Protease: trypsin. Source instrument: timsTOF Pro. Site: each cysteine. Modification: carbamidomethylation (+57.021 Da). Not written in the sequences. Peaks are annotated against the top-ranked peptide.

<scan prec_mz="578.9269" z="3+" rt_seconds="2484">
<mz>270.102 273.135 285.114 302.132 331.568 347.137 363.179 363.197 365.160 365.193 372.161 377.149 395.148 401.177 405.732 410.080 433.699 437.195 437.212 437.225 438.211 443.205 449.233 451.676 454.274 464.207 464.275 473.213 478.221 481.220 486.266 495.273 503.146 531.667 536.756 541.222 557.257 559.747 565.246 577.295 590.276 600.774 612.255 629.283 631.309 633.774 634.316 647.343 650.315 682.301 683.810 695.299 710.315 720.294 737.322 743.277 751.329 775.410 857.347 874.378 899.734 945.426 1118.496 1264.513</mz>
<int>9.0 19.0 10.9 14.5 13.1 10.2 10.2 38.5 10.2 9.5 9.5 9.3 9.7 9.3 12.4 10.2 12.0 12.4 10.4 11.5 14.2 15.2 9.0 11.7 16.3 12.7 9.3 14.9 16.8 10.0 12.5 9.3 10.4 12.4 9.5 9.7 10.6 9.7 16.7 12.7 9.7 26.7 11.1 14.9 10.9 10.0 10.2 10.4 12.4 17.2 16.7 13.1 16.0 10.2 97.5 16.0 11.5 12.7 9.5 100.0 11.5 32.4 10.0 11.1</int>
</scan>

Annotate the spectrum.
363.197	y3 +TSR
478.221	y4 +D
577.295	y5 +V
737.322	y6 +C
874.378	y7 +H
945.426	y8 +A
473.213	y8^2
682.301	y12^2
372.161	b3 +ANW
629.283	b11^2
720.294	y6-17
857.347	y7-17
464.207	y8-18^2

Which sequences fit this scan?
ANWVM[Oxidation]TAAHCVDTSR
Match probability: 99%